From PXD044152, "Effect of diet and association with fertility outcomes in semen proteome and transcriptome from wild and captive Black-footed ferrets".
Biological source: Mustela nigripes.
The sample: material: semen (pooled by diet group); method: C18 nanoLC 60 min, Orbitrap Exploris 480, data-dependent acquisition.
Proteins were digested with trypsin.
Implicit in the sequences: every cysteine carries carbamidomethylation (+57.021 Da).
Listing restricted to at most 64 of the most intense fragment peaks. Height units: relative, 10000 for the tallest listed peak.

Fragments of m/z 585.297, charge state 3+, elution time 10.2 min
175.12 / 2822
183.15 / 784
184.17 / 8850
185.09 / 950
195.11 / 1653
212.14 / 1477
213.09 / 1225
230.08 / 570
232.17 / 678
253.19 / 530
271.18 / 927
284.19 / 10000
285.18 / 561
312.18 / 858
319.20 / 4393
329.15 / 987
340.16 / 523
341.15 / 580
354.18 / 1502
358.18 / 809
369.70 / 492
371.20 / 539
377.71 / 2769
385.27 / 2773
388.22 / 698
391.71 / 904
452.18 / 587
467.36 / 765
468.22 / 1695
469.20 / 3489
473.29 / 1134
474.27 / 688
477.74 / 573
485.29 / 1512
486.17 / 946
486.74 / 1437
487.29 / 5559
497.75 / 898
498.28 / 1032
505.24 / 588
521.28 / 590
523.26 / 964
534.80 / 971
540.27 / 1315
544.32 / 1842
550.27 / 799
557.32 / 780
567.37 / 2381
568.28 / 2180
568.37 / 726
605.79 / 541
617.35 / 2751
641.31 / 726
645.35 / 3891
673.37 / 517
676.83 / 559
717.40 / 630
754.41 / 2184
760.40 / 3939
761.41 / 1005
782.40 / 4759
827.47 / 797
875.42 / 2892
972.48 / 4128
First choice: VRQNFHPDSEAAINR
Estimated probability: 99%
Modified residues: none
Chemical formula: C74H116N26O24
Calculated mass: 1752.8656 Da
Explained intensity: 34%
Cleavages seen: 10 of 14
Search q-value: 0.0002
Fragment assignments:
782.40 b6
972.48 y9
760.40 y7
645.35 b5
875.42 y8
175.12 y1
617.35 a5
754.41 a6
544.32 y5
486.74 y9++
473.29 y4
498.28 b4
391.71 b6++
497.75 b8++
641.31 b11++
477.74 y9-H2O++
676.83 b12++
605.79 b10++
673.37 y6